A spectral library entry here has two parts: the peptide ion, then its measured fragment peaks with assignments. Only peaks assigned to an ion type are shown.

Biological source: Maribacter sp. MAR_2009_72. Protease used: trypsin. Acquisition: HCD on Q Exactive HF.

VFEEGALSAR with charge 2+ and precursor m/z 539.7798
86.097 | 746 <Imm-L/I>;
120.081 | 943 <Imm-F>;
175.119 | 202 <y1>;
219.149 | 999 <a2>;
247.144 | 430 <b2>;
249.123 | 104 <int. FE-CO>;
277.118 | 153 <int. FE>;
333.189 | 149 <y3>;
376.184 | 89 <b3>;
446.272 | 131 <y4>;
517.308 | 104 <y5>;
574.329 | 537 <y6>;
703.371 | 614 <y7>;
814.399 | 83 <y8-H2O>;
832.413 | 805 <y8>;
979.476 | 104 <y9>
Probability correct: 99%

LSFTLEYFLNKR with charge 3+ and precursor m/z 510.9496
120.081 | 999 <Imm-F>;
136.076 | 167 <Imm-Y>;
173.129 | 537 <a2>;
175.119 | 381 <y1>;
187.144 | 344 <int. TL-CO>;
201.123 | 294 <b2>;
207.113 | 411 <int. SF-CO>;
215.139 | 316 <int. TL>;
221.128 | 229 <int. FT-CO>;
231.113 | 174 <int. FT-H2O>;
235.108 | 262 <int. SF>;
243.135 | 177 <int. LE>;
249.124 | 212 <int. FT>;
318.146 | 234 <int. SFT-H2O>;
336.156 | 194 <int. SFT>;
417.257 | 142 <y3>;
420.738 | 147 <y6++>;
476.254 | 136 <y7-H2O++>;
485.261 | 164 <y7++>;
530.342 | 330 <y4>;
541.805 | 329 <y8++>;
592.331 | 353 <y9++>;
665.860 | 205 <y10++>;
677.411 | 578 <y5>;
709.378 | 184 <y11++>;
840.473 | 933 <y6>;
969.516 | 877 <y7>;
1082.595 | 365 <y8>;
1183.645 | 210 <y9>
Probability correct: 99%

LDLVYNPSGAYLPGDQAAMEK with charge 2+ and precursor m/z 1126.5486
229.119 | 78 <b2>;
328.187 | 65 <int. DLV>;
342.203 | 346 <b3>;
407.198 | 56 <y3>;
413.275 | 79 <a4>;
441.272 | 101 <b4>;
476.214 | 52 <int. PSGAY>;
491.250 | 65 <int. DLVY>;
589.298 | 76 <int. PSGAYL>;
677.328 | 114 <y6>;
701.355 | 49 <b6-NH3>;
718.379 | 93 <b6>;
767.867 | 56 <y15++>;
928.425 | 54 <y9-H2O>;
946.429 | 999 <y9>;
1059.512 | 194 <y10>;
1222.579 | 186 <y11>;
1293.628 | 60 <y12>;
1350.644 | 114 <y13>;
1437.671 | 93 <y14>;
1534.726 | 727 <y15>;
1648.768 | 157 <y16>;
1811.835 | 99 <y17>
Probability correct: 99%